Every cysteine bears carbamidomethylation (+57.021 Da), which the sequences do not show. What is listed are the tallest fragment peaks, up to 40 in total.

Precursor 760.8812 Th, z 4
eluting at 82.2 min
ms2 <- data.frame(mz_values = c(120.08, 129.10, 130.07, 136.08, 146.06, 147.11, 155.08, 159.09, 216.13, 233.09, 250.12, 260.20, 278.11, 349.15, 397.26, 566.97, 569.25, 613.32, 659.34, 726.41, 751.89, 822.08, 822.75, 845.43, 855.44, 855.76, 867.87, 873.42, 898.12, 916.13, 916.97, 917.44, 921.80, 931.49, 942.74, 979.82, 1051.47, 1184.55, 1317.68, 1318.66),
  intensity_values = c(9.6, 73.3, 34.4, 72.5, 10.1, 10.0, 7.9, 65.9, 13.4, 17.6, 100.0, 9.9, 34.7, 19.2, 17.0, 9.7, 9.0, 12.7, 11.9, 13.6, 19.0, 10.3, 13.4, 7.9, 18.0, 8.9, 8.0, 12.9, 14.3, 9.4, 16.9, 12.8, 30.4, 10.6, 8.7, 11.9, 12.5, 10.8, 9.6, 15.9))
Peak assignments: 147.11: y1 | 260.20: y2 | 397.26: y3 | 613.32: y5 | 726.41: y6 | 1317.68: y11 | 659.34: y11++ | 751.89: y13++ | 873.42: y15++ | 916.97: y16++ | 822.08: y22+++ | 898.12: y24+++ | 921.80: y25+++ | 278.11: b2 | 349.15: b3 | 129.10: y1-H2O | 250.12: a2 | 120.08: imm(F) | 136.08: imm(Y) | 159.09: imm(W)
Leading candidate: NYAEVGRVGYVSGWGQSDNFKLTDHLK [probable]
Modified residues: none
Calculated monoisotopic mass: 3039.4839 Da
Mass error: +3.9 ppm
Matched intensity: 69%
Source protein: Haptoglobin-related protein (HPR, P00739)
Taxon: Homo sapiens
Observed mass: 3039.496 Da
Order not shown by the fragments: N1-Y2, E4-V5, G6-V11, G13-W14, G15-Q16, S17-K21, T23-D24

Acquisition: Material from Homo sapiens was analysed. Recorded for this sample: material: L-PRF conditioned medium; extract: conditioned medium, 3 kDa ultrafiltration. Proteolysis was carried out with trypsin. MS instrument: LTQ Orbitrap Elite | fragmentation: HCD.